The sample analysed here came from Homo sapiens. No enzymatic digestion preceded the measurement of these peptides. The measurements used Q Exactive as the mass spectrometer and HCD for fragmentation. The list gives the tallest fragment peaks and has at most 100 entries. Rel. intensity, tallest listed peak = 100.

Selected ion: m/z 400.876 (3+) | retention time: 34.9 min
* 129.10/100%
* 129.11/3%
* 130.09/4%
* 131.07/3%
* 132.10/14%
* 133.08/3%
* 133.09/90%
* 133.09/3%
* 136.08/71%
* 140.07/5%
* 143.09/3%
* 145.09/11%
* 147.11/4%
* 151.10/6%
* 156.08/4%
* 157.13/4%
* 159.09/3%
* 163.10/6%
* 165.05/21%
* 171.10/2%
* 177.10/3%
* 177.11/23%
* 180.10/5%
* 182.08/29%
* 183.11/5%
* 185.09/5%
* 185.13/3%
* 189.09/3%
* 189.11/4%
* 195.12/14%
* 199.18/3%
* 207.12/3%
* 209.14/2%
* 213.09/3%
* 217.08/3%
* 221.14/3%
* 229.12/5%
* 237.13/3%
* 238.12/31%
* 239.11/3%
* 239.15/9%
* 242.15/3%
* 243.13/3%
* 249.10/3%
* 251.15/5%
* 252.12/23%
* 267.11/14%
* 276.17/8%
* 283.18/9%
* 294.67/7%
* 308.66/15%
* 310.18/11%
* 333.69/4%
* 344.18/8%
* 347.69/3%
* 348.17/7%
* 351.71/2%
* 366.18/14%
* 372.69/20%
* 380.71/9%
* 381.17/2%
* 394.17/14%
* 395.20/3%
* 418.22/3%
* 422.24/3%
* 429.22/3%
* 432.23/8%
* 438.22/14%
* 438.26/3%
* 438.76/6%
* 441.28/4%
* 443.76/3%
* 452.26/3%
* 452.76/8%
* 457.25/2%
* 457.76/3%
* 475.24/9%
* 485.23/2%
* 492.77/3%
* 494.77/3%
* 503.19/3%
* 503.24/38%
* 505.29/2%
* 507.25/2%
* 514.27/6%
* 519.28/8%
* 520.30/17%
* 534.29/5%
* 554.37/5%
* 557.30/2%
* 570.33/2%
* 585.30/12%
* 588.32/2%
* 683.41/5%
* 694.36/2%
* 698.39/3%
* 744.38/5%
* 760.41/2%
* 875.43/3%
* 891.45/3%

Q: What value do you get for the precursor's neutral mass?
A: Subtract 1.00728 from the m/z and multiply the result by 3: 1199.606 Da.

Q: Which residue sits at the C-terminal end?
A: Y, tyrosine.

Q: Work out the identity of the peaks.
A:
  136.08 immonium Y
  503.24 b4
  182.08 y1
  252.12 b4²⁺
  372.69 b7²⁺
  308.66 b5²⁺
  267.11 b2
  366.18 b3
  585.30 y5
  310.18 y2
  475.24 a4
  344.18 b6²⁺
  348.17 b3-H2O
  514.27 y4
  744.38 b7
  418.22 y7²⁺
  239.11 a2
  698.39 y6
  891.45 b8
  249.10 b2-H2O
  395.20 prec-NH3³⁺
  242.15 internal LAG
  485.23 b4-H2O
  457.25 y3

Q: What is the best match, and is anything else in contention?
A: HEVHLAGFKY (0.99)

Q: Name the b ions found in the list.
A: b2, b3, b4, b5, b6, b7 and b8.

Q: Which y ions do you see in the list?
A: y1, y2, y3, y4, y5, y6 and y7.

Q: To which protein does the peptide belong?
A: Type 2 lactosamine alpha-2,3-sialyltransferase (ST3GAL6, Q9Y274), residues 272 to 281.